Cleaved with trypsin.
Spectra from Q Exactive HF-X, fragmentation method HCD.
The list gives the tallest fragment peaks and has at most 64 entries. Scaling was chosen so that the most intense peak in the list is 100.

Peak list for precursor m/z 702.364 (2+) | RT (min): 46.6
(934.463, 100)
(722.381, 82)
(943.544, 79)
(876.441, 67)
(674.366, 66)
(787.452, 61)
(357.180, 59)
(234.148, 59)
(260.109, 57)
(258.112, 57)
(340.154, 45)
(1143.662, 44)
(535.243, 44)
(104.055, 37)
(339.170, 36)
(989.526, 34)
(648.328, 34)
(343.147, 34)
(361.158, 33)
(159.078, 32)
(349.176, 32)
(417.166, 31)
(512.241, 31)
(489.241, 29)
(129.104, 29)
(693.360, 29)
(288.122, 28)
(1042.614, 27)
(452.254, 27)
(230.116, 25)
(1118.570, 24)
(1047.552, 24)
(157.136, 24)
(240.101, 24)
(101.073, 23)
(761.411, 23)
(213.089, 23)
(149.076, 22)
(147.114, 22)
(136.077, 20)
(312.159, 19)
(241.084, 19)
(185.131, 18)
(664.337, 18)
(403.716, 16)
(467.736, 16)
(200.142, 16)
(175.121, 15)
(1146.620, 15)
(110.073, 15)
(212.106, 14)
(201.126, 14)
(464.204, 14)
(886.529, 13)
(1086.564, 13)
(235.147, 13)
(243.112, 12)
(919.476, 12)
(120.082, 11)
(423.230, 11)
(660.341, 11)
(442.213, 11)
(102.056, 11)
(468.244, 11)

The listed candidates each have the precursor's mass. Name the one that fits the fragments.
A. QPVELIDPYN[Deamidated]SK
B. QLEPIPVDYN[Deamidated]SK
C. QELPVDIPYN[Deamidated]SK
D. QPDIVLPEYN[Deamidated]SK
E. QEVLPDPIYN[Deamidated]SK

QEVLPDPIYN[Deamidated]SK (E).

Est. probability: 99%
Fragment assignments: [(934.463, "y8"), (722.381, "y6"), (357.180, "b3"), (234.148, "y2"), (258.112, "b2"), (340.154, "b3-NH3"), (339.170, "b3-H2O"), (349.176, "y3"), (512.241, "y4"), (489.241, "internal DPIY"), (129.104, "y1-H2O"), (693.360, "prec-H2O^2"), (452.254, "b4-H2O"), (230.116, "a2"), (1047.552, "y9"), (240.101, "b2-H2O"), (101.073, "a1"), (147.114, "y1"), (136.077, "Imm-Y"), (241.084, "b2-NH3"), (664.337, "b6-H2O"), (467.736, "y8^2"), (1146.620, "y10"), (423.230, "internal LPDP"), (102.056, "Imm-E")]